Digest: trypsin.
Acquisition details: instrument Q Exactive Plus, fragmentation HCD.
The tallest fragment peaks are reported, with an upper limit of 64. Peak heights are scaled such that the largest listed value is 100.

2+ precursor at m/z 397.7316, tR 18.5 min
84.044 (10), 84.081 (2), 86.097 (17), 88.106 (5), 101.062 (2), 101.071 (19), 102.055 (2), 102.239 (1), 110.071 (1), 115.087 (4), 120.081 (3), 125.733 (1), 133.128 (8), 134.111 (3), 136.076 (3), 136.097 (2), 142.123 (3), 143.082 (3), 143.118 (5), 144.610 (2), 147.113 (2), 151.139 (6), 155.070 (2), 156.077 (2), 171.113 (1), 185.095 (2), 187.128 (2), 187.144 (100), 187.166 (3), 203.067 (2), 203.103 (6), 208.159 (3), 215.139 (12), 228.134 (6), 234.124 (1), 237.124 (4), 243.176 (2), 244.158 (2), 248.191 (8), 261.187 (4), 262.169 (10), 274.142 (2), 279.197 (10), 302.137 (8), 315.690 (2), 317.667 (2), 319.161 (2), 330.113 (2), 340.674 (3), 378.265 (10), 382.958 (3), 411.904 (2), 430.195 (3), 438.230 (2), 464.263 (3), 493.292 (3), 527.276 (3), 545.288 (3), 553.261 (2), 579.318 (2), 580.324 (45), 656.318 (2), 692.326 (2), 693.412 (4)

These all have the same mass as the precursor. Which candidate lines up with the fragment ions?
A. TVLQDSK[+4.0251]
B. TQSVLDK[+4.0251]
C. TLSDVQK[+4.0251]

Answer: C
Matching b and y ions: 2 for A, 2 for B and 7 for C.

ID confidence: 99%
Assigned peaks: 151.139 -> y1; 279.197 -> y2; 378.265 -> y3; 493.292 -> y4; 580.324 -> y5; 693.412 -> y6; 215.139 -> b2; 133.128 -> y1-H2O; 134.111 -> y1-NH3; 261.187 -> y2-H2O; 262.169 -> y2-NH3; 187.144 -> a2; 203.067 -> internal SD; 228.134 -> internal VQ; 302.137 -> internal SDV; 430.195 -> internal SDVQ; 84.044 -> imm Q-NH3; 86.097 -> imm L/I; 101.071 -> imm Q